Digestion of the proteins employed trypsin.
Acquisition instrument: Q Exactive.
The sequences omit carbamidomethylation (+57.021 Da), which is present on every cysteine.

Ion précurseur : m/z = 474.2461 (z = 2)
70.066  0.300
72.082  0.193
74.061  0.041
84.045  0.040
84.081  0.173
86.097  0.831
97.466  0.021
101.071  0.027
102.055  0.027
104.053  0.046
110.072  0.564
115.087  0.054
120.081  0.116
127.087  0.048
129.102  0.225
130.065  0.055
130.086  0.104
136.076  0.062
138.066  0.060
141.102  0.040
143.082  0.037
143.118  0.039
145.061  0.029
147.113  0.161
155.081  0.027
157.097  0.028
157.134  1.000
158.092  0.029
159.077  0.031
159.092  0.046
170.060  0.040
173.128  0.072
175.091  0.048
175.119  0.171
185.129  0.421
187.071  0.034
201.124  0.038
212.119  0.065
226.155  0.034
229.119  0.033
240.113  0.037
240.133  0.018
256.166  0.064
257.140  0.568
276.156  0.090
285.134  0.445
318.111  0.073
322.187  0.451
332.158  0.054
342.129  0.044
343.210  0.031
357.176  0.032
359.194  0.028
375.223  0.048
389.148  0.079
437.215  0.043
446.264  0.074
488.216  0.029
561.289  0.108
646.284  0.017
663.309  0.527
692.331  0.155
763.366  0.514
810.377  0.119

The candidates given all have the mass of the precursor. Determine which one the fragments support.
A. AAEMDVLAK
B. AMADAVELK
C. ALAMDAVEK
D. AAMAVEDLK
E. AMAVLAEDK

The answer is C. b and y ions that find a matching peak: 2 for A, 2 for B, 9 for C, 3 for D and 1 for E.

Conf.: very strong, 99%
Fragment ions: 72.082 [V immonium], 84.045 [E-H2O immonium], 84.081 [K-NH3 immonium], 86.097 [L/I immonium], 102.055 [E immonium], 104.053 [M immonium], 129.102 [y1-H2O], 130.086 [y1-NH3], 147.113 [y1], 157.134 [a2], 159.077 [int(DA-CO)], 185.129 [b2], 187.071 [int(DA)], 201.124 [int(VE-CO)], 229.119 [int(VE)], 256.166 [b3], 276.156 [y2], 318.111 [int(AMD)], 375.223 [y3], 389.148 [int(AMDA)], 446.264 [y4], 561.289 [y5], 692.331 [y6], 763.366 [y7]